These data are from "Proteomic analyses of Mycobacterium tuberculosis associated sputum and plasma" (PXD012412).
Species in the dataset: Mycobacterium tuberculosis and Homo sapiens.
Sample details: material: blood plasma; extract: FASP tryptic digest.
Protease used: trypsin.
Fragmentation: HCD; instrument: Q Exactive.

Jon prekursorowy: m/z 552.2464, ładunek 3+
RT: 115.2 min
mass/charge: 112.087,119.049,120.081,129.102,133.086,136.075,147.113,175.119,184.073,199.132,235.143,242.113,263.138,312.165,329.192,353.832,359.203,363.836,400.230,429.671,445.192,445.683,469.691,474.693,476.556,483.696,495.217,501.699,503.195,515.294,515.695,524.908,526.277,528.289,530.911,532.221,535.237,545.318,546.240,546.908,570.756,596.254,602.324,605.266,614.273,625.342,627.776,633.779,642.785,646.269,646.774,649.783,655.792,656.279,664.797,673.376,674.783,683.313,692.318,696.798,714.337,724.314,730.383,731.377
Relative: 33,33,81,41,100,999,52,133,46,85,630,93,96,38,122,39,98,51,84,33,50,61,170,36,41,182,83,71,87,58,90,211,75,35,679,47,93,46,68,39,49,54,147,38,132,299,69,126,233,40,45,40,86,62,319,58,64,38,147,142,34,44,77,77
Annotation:
y1 175.12
y3 329.19
y4 400.23
y5 528.29
y6 625.34
y8^2 445.19
y12^2 646.27
y13^2 696.80
b2 263.14
y3-NH3 312.17
y13-CH4SO^2 664.80
a2 235.14
p-CH4SO^3 530.91
p-H2O^3 546.24
R-NH3 immonium 112.09
Y immonium 136.08
y12^2+i 646.77
Proposed peptides:
1) YVTSAPM[+15.9949]PEPQAPGR, carrying a potassium ion in place of a proton (+37.956 Da) at an undetermined site (prob. 0.90)
Precursor neutral mass: 1653.717 Da